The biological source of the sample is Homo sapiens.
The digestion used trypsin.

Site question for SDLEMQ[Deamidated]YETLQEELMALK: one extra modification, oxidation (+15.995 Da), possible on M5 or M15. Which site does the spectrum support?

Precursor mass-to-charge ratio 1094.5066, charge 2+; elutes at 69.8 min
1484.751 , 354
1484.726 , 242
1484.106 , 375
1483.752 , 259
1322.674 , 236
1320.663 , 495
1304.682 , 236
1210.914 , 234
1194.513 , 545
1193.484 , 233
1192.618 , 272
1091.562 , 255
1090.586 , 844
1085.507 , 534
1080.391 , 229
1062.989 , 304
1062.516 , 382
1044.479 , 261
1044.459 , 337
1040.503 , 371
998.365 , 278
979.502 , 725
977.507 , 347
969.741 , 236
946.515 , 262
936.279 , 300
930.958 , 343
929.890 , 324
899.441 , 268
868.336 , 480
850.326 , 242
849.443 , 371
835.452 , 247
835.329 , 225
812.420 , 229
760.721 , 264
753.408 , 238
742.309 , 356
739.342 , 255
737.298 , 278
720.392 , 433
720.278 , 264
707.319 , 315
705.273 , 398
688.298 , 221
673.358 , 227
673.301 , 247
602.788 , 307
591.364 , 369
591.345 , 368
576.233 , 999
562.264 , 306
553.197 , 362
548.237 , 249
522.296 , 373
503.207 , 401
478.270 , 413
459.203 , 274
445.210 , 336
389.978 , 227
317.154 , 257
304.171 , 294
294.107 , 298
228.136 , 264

The modification is located at M15, i.e. SDLEMQ[Deamidated]YETLQEELM[Oxidation]ALK. Take b5 at 576.233, y9 at 1090.586 and y11 at 1320.663: this evidence fits M15 and not M5.

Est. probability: 95%
Identified fragments: b5 at 576.233; y9 at 1090.586; precursor-H2O++ at 1085.507; y11 at 1320.663; b7 at 868.336; y6 at 720.392; y4 at 478.270; b6 at 705.273; y7 at 849.443; y5 at 591.345; internal EMQ[Deamidated]Y at 553.197; y12 M+1 at 1484.751; y8 at 977.507; y12 at 1483.752; a5 at 548.237; b7-H2O at 850.326; b10-H2O at 1193.484